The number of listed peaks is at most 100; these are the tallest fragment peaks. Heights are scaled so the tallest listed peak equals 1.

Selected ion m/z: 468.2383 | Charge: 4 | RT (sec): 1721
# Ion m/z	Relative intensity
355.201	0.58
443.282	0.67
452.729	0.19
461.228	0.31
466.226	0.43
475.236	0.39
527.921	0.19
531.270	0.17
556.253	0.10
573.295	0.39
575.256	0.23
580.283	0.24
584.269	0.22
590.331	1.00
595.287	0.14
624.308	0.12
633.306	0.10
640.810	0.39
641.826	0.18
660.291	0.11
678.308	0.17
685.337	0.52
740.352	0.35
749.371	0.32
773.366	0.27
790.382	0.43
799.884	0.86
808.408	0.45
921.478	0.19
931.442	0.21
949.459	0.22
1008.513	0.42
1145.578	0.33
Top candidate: LGTTQSHHSLW(diox)FAQPK
Assignment confidence: good
Modifications: dioxidation on W11 | Formula: C84H124N24O25 | Mass error: +3.8 ppm | Explained intensity: 70% | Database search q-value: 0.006 | From protein: Small ribosomal subunit protein uS3c (rps3, P56798) | Location: 12-27 | Organism: Arabidopsis thaliana | Order taken from the database: L1-T3, F12-K16
What each peak is: y5+ (590.331); y6+ (808.408); y7+ (921.478); y8+ (1008.513); y9+ (1145.578); y9++ (573.295); y10++ (641.826); y11++ (685.337); y12++ (749.371); y13++ (799.884); b9+ (949.459); b9++ (475.236); b11++ (640.810); y7-NH3++ (452.729); y10-NH3++ (633.306); y12-H2O++ (740.352); b4-H2O+ (355.201); b9-H2O+ (931.442); b9-H2O++ (466.226); internal HSLW(diox) (556.253)

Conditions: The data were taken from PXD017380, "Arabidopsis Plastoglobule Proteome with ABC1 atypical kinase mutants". Origin (species): Arabidopsis thaliana. Recorded for this sample: strain: Col-0; time: 2.5 weeks growth; medium: soil, 16 hour photoperiod. Digestion protease: trypsin. For these measurements the instrument was Q Exactive.